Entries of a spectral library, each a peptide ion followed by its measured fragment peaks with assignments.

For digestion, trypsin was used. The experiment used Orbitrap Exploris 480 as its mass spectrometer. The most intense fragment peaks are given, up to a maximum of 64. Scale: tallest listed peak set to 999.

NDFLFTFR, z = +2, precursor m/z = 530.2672
110.071 <36>
120.081 <626> = Imm-F
129.102 <87>
130.086 <31>
136.076 <105>
141.066 <23>
141.102 <31>
143.045 <26>
143.118 <32>
147.113 <45>
157.061 <28>
157.134 <50>
159.092 <34>
166.086 <31>
167.045 <32>
169.097 <50>
173.128 <25>
175.119 <190> = y1
184.072 <119>
185.056 <66>
185.129 <30>
185.165 <27>
199.181 <78>
201.124 <37>
202.082 <151> = a2
213.051 <24> = b2-NH3
215.139 <25>
221.129 <42> = FT-CO internal
227.176 <69>
230.078 <311> = b2
233.165 <89> = FL-CO internal
235.108 <67> = DF-CO internal
249.124 <58> = FT internal
259.123 <30>
261.160 <50> = FL internal
263.103 <30> = DF internal
273.088 <34>
288.203 <51>
304.165 <39>
315.098 <27>
315.177 <56>
318.108 <56>
322.188 <45> = y2
332.124 <29>
342.108 <47>
343.091 <29>
359.135 <35> = b3-H2O
360.119 <67> = b3-NH3
377.146 <299> = b3
406.208 <47> = y3-NH3
423.235 <196> = y3
497.312 <27>
552.313 <41>
553.273 <69> = y4-NH3
570.303 <999> = y4
609.314 <76>
665.398 <97>
683.387 <891> = y5
736.435 <81>
830.455 <735> = y6
833.488 <194>
876.502 <45>
945.482 <127> = y7
955.466 <299>
Assignment confidence: almost certain

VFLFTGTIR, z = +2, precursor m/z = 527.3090
110.071 <55>
120.081 <623> = Imm-F
129.102 <121>
130.086 <41>
136.076 <114>
143.118 <34>
147.113 <78>
157.134 <115>
166.086 <81>
169.133 <46>
171.113 <225>
175.119 <152> = y1
181.097 <33>
183.149 <93>
185.128 <77>
197.129 <41>
199.108 <116>
200.140 <92>
201.123 <33>
211.144 <55>
219.149 <412> = a2
233.165 <138>
238.119 <92>
247.145 <318> = b2
249.124 <34>
256.130 <128>
261.160 <60>
267.117 <65>
272.161 <34> = GTI internal
301.187 <34>
316.115 <64>
341.219 <142>
343.234 <43>
360.228 <37> = b3
368.229 <104>
369.212 <102>
385.256 <125>
395.232 <34> = y7-H2O++
446.272 <115> = y4
488.291 <36>
498.341 <47>
547.320 <358> = y5
560.146 <58>
585.372 <505>
659.212 <62>
676.376 <72> = y6-H2O
677.365 <38> = y6-NH3
684.440 <528>
686.354 <55>
694.388 <797> = y6
763.444 <39>
788.261 <70>
789.254 <38>
789.449 <37>
797.525 <117>
807.472 <999> = y7
843.499 <62>
854.545 <975>
870.471 <99>
921.557 <50>
937.583 <62>
954.541 <160> = y8
955.596 <800>
965.575 <89>
Assignment confidence: almost certain